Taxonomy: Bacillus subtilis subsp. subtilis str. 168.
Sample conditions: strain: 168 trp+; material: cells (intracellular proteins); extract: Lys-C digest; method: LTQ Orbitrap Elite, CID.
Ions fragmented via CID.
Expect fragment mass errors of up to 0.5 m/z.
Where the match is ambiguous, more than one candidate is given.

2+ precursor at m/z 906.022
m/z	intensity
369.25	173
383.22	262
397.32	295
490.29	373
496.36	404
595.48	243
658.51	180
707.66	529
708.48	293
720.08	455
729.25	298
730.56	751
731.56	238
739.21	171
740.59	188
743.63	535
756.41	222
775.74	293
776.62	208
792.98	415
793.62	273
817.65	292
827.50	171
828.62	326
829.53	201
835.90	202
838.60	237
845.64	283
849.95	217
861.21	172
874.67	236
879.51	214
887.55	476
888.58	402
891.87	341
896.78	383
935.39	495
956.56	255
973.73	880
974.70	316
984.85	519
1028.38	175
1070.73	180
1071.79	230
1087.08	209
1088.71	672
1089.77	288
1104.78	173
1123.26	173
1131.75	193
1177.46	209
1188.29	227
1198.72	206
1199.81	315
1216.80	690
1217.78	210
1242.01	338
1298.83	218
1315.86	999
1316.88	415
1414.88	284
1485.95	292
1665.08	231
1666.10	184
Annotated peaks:
b4: 397.32
b5: 496.36
b6: 595.48
y11++: 658.51
b13++: 720.08
y6: 730.56
y6 isotope: 731.56
y13++: 743.63
y14++: 792.98
y7-H2O: 827.50
y7-NH3: 828.62
y7-NH3 isotope: 829.53
b8: 838.60
y7: 845.64
y8-NH3: 956.56
y8: 973.73
y8 isotope: 974.70
y9-H2O: 1070.73
y9: 1088.71
y9 isotope: 1089.77
y10-H2O: 1198.72
y10: 1216.80
y10 isotope: 1217.78
y11-NH3: 1298.83
y11: 1315.86
y11 isotope: 1316.88
y12: 1414.88
y13: 1485.95
b15: 1665.08
b15 isotope: 1666.10
Likeliest peptide: LIVAVVQDQDSNRLLK
Est. probability: 99%
Competing matches: none in contention
Mods: none | Calculated mass: 1810.0312 Da | Bonds covered: 11 of 15 | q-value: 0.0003 | Taxon: Bacillus subtilis | Measured neutral mass: 1810.029 Da | Residues whose order the peaks leave open: S11-R13